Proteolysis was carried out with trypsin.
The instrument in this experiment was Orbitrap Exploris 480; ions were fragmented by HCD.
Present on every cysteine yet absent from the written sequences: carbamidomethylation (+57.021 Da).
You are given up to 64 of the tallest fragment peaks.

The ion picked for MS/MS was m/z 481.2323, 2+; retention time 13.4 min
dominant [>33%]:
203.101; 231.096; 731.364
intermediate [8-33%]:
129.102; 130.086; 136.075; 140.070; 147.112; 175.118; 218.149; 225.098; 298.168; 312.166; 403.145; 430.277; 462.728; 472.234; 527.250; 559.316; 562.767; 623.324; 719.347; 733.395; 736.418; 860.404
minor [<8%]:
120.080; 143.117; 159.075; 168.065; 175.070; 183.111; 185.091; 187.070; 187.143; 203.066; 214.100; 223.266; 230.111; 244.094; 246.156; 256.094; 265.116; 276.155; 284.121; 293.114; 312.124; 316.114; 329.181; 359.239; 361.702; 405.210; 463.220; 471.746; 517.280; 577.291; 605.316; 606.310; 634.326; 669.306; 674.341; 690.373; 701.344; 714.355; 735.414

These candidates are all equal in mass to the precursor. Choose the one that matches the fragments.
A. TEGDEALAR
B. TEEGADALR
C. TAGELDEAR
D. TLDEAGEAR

TEGDEALAR, listed as A. Matches among the b and y ions: 10 for A, 5 for B, 5 for C and 3 for D.

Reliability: secure, 99%
Ion assignments:
m/z 159.075: int. EG-28
m/z 175.118: y1
m/z 187.070: int. EG
m/z 203.101: a2
m/z 231.096: b2
m/z 246.156: y2
m/z 316.114: int. DEA
m/z 359.239: y3
m/z 403.145: b4
m/z 430.277: y4
m/z 559.316: y5
m/z 674.341: y6
m/z 731.364: y7
m/z 860.404: y8